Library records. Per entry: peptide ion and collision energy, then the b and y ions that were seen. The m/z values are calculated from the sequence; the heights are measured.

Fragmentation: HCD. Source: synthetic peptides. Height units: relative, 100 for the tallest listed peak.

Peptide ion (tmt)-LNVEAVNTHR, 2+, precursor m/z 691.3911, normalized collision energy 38
175.119|100 y1
312.178|19 y2
343.254|44 b1
413.226|10 y3
457.297|43 b2
527.268|5 y4
556.366|21 b3
626.337|11 y5
685.408|46 b4
697.374|36 y6
756.445|51 b5
826.417|22 y7
855.514|32 b6
925.485|18 y8
969.557|23 b7
1039.528|45 y9
1070.604|16 b8
1207.663|19 b9

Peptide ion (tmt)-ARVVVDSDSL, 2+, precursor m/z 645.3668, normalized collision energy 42
132.102|22 y1
219.134|23 y2
301.207|4 b1
377.760|9 b5++
435.274|100 b6++
457.308|7 b2
478.790|9 b7++
536.303|80 b8++
556.377|3 b3
579.819|10 b9++
655.445|6 b4
754.514|4 b5
869.541|15 b6
956.573|3 b7
1071.600|12 b8

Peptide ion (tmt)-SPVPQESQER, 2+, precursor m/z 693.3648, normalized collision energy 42
175.119|62 y1
304.162|7 y2
317.202|84 b1
414.255|9 b2
432.220|6 y3
437.207|6 y7++
513.323|100 b3
519.252|43 y4
648.295|10 y5
738.435|13 b5
776.353|7 y6
867.477|11 b6
873.406|69 y7
954.509|4 b7
972.474|7 y8
1069.527|65 y9
1082.568|2 b8

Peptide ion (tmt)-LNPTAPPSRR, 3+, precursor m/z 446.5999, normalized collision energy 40
175.119|36 y1
258.156|7 y4++
306.682|16 y5++
342.201|3 y6++
343.254|26 b1
418.252|2 y3
441.251|3 y8++
457.297|100 b2
498.273|16 y9++
515.305|14 y4
554.350|4 b3
582.340|1 b9++
612.358|13 y5
655.398|11 b4
683.395|4 y6
726.435|4 b5
784.442|1 y7

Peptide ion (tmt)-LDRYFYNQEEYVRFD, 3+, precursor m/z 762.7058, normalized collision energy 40
134.045|5 y1
281.113|56 y2
307.695|35 b3++
343.254|39 b1
389.226|12 b4++
437.214|31 y3
458.281|54 b2
462.761|12 b5++
536.283|16 y4
544.292|12 b6++
665.343|29 b8++
699.346|40 y5
729.864|68 b9++
794.386|100 b10++
828.389|31 y6
875.917|18 b11++
914.918|21 y13++
925.452|13 b12++
957.431|27 y7
1085.490|16 y8
1199.533|15 y9
1201.620|9 b7
1362.596|8 y10

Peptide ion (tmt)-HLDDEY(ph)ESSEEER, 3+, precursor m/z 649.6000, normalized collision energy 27
175.119|6 y1
298.174|5 b3++
304.162|6 y2
355.687|17 b4++
367.229|5 b1
420.208|26 b5++
433.204|9 y3
541.723|46 b6++
562.247|8 y4
595.340|6 b3
606.245|39 b7++
649.279|100 y5
710.367|12 b4
736.311|38 y6
839.410|12 b5
865.353|23 y7
1108.383|10 y8

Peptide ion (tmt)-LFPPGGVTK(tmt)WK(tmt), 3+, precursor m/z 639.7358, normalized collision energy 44
343.254|100 b1
376.276|21 y1
460.310|3 y3++
490.323|37 b2
510.834|5 y4++
562.355|15 y2
587.375|3 b3
588.879|3 y6++
617.390|7 y7++
665.916|24 y8++
714.442|21 y9++
787.977|2 y10++
798.471|2 b6
919.613|2 y3
1020.661|3 y4
1233.772|2 y7
1330.825|3 y8

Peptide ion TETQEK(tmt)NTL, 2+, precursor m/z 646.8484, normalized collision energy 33
132.102|4 y1
231.098|100 b2
233.150|23 y2
332.145|20 b3
347.193|7 y3
460.204|8 b4
473.756|10 b6++
481.279|7 y6++
530.777|4 b7++
531.803|18 y7++
581.301|16 b8++
589.246|5 b5
704.450|59 y4
833.493|64 y5
946.504|23 b6
961.552|29 y6
1060.547|7 b7
1062.599|43 y7

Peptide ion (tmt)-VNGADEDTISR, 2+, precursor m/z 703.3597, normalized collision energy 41
175.119|57 y1
262.151|14 y2
329.239|34 b1
375.235|8 y3
443.282|18 b2
476.283|100 y4
500.303|15 b3
571.340|21 b4
591.310|17 y5
686.367|51 b5
720.352|44 y6
815.410|14 b6
835.379|6 y7
906.416|4 y8
930.437|56 b7
963.438|11 y9
1031.484|17 b8
1077.481|21 y10
1144.568|2 b9

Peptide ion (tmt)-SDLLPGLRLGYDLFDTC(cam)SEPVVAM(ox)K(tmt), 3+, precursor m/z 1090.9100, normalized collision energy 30
317.202|6 b1
376.276|22 y1
432.229|47 b2
445.273|19 y6++
523.311|9 y2
541.332|6 b8++
545.313|19 b3
594.348|22 y3
658.397|53 b4
693.417|16 y4
765.430|97 b12++
821.972|6 b13++
889.538|47 y6
895.506|9 b14++
925.556|3 b7
953.020|100 b15++
1003.543|6 b16++
1018.580|6 y7
1083.559|12 b17++
1105.612|6 y8
1127.075|6 b18++
1191.596|59 b19++
1240.122|6 b20++
1258.640|3 y20++
1265.643|6 y9
1289.657|12 b21++
1307.166|19 y21++
1339.191|9 b22++
1366.691|25 y10
1374.709|6 b23++
1420.250|9 y23++
1529.853|3 b12
1741.870|6 y13

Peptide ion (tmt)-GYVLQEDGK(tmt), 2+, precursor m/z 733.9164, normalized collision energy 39
287.192|34 b1
376.276|11 y1
433.297|100 y2
450.255|66 b2
548.324|20 y3
549.323|51 b3
662.407|22 b4
677.367|13 y4
790.466|12 b5
805.425|11 y5
918.509|13 y6
919.509|10 b6
1017.578|5 y7
1034.536|15 b7
1091.557|1 b8
1180.641|2 y8

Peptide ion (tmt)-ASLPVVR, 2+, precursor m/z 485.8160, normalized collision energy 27
175.119|100 y1
274.187|2 y2
301.207|17 b1
388.239|8 b2
470.309|10 y4
501.323|48 b3
583.393|4 y5
598.376|4 b4
670.425|17 y6
697.445|62 b5
796.513|42 b6